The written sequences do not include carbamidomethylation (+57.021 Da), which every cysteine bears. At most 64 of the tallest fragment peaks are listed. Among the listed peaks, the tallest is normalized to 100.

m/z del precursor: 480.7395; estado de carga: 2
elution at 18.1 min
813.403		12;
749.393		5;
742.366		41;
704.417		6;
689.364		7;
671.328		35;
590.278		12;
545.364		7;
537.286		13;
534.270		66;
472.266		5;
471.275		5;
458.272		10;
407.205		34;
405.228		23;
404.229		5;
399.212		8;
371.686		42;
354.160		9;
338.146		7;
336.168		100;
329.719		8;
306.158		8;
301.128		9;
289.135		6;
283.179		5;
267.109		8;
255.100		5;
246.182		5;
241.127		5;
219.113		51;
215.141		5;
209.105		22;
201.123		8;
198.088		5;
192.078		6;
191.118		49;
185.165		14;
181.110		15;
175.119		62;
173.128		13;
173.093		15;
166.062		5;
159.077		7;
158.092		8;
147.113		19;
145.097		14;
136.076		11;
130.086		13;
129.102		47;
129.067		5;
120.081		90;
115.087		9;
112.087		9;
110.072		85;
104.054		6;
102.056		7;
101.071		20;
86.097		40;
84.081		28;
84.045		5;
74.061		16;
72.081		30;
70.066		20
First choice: FAAHEVMR
Confidence in the match: 99%
Modified residues: none
Formula: C42H65N13O11S
Monoisotopic mass: 959.4647 Da
Error: -0.3 ppm
Cleavages seen: 7 of 7
Source protein: Thiazole synthase (thiG, Q0RFM2)
Location: 18-25
Order not fixed by the main ion series: none
Identified fragments:
* 72.081 = imm(V)
* 84.045 = imm(E-18)
* 102.056 = imm(E)
* 104.054 = imm(M)
* 110.072 = imm(H)
* 112.087 = imm(R-17)
* 120.081 = imm(F)
* 158.092 = y1-17
* 175.119 = y1
* 181.110 = internal-AH-28
* 191.118 = a2
* 209.105 = internal-AH
* 219.113 = b2
* 267.109 = internal-HE
* 289.135 = y2-17
* 306.158 = y2
* 336.168 = y5^2
* 338.146 = internal-AHE
* 371.686 = y6^2
* 405.228 = y3
* 407.205 = y7^2
* 534.270 = y4
* 671.328 = y5
* 742.366 = y6
* 813.403 = y7

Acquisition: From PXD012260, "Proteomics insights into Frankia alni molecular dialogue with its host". Sample: Frankia alni ACN14a. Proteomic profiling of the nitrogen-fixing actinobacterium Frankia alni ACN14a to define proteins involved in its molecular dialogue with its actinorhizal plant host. Sample details: strain: ACN14a. Enzyme: trypsin. Instrument | Q Exactive.